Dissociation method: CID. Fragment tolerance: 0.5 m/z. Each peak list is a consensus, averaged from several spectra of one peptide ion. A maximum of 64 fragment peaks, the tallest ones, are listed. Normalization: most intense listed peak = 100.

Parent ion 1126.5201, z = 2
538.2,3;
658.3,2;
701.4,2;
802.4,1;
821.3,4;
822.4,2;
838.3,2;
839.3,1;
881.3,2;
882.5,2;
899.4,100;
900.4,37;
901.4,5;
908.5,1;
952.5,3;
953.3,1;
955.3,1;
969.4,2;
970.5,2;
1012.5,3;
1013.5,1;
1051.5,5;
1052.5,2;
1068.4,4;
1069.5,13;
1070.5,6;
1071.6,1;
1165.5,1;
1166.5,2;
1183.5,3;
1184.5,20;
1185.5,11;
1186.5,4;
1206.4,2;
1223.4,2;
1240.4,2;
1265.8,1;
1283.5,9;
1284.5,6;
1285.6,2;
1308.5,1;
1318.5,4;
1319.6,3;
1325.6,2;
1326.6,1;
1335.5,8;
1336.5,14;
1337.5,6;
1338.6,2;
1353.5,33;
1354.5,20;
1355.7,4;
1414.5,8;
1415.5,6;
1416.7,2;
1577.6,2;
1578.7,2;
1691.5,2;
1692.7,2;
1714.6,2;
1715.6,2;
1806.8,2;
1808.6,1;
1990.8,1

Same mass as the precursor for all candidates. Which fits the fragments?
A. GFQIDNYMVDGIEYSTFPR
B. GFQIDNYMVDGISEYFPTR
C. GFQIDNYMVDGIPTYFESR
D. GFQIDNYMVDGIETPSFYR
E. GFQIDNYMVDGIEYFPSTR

Answer: C
Matched b and y fragment ions: 15 for A, 15 for B, 20 for C, 15 for D and 15 for E.

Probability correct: 99%
Marked peaks: y4 (538.2), y5 (701.4), b7-NH3 (821.3), b7-NH3 isotope (822.4), y7-H2O (881.3), y7 (899.4), y7 isotope (900.4), b8 (969.4), y8 (1012.5), y8 isotope (1013.5), y9-H2O (1051.5), b9 (1068.4), y9 (1069.5), y9 isotope (1070.5), b10 (1183.5), y10 (1184.5), y10 isotope (1185.5), y11 (1283.5), y11 isotope (1284.5), a12 (1325.6), b12-H2O (1335.5), b12-NH3 (1336.5), b12-NH3 isotope (1337.5), b12 (1353.5), b12 isotope (1354.5), y12 (1414.5), y12 isotope (1415.5), b15 (1714.6), b15 isotope (1715.6), b17 (1990.8)